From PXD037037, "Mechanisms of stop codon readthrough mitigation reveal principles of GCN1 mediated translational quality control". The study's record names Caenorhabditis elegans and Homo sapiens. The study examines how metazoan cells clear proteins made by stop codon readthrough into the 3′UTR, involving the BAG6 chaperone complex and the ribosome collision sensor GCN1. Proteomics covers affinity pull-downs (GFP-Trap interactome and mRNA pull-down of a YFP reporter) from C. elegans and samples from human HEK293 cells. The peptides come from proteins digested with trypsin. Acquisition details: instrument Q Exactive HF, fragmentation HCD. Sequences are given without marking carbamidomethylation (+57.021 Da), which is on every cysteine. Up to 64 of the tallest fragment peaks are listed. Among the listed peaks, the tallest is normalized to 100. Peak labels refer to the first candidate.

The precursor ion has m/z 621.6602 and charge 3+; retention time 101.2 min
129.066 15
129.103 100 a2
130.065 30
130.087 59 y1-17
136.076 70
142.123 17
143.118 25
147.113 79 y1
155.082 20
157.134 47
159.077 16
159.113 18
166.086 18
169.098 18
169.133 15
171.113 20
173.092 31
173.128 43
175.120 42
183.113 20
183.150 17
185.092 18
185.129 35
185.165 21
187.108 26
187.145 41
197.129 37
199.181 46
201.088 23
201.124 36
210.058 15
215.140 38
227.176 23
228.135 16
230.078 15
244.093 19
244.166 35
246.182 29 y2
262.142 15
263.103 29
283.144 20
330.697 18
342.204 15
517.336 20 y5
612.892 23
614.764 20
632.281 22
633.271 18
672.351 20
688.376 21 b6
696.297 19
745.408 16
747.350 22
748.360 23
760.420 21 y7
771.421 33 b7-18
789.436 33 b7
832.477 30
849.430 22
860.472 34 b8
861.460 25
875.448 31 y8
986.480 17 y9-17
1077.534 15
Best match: VGLRDFTAQDNESALVK
Assignment confidence: 99%
Other candidates: none found
PTMs: none
Chemical formula: C80H131N23O28
Calculated monoisotopic mass: 1861.9534 Da
Explained intensity: 27%
Bonds covered: 8 of 16
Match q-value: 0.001
Taxon: Caenorhabditis elegans
Residues the ladder does not order: V1-F6, N11-E12, S13-L15